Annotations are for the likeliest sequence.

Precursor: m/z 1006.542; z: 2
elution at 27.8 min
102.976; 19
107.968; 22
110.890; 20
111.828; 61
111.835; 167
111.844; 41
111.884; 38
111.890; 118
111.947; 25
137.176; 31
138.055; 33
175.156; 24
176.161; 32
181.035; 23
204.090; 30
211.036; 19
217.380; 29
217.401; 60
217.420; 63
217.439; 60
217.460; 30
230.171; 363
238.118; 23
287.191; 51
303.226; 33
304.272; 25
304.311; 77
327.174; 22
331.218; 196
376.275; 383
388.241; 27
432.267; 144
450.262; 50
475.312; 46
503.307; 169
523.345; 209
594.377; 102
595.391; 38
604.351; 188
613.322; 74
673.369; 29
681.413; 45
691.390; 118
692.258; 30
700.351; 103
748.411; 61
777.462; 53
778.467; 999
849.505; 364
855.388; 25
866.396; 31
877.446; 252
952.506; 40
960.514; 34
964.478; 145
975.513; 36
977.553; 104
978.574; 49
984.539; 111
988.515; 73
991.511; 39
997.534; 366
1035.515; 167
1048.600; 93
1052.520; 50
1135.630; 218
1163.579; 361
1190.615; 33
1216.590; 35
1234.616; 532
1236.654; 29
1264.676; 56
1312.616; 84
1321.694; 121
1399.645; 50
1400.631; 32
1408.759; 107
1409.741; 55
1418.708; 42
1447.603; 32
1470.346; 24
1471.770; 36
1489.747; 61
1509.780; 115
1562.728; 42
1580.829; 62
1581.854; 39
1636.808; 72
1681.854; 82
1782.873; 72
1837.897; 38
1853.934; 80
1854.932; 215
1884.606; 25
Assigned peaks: 230.171 -> intact tag, 303.226 -> a1, 331.218 -> b1, 376.275 -> y1, 432.267 -> b2, 475.312 -> a3, 503.307 -> b3, 523.345 -> y2, 594.377 -> y3, 604.351 -> b4, 673.369 -> b5-H2O, 681.413 -> y4, 691.390 -> b5, 748.411 -> b6, 778.467 -> y5, 849.505 -> y6, 877.446 -> b7, 964.478 -> b8, 977.553 -> y7, 997.534 -> parent-H2O²⁺, 1035.515 -> b9, 1048.600 -> y8, 1135.630 -> y9, 1163.579 -> b10, 1216.590 -> b11-H2O, 1234.616 -> b11, 1264.676 -> y10, 1321.694 -> y11, 1418.708 -> b13, 1489.747 -> b14, 1509.780 -> y13, 1580.829 -> y14, 1636.808 -> b15, 1681.854 -> y15
Putative peptide: (tmt)-TTATSGESAQAPSAFK(tmt)
Estimated probability: 99%
Runners-up: none in contention
Mods: a TMT 6/10/11-plex tag on the N-terminus and a TMT 6/10/11-plex tag on K16 | Chemical formula: C81[13C]8H144N20[15N]2O30 | Intensity explained: 68% | Bond coverage: 15 of 15 | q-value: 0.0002 | Measured neutral mass: 2011.069 Da | Residues the ladder does not order: none

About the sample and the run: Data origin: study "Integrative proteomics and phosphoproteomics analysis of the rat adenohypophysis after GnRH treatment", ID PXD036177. The material is from Rattus norvegicus. Sample conditions: material: adenohypophysis; multiplexed conditions: negative control and GnRH (gonadorelin) treated. Proteolysis: trypsin. Tandem mass spectra were obtained on Q Exactive HF by means of HCD fragmentation.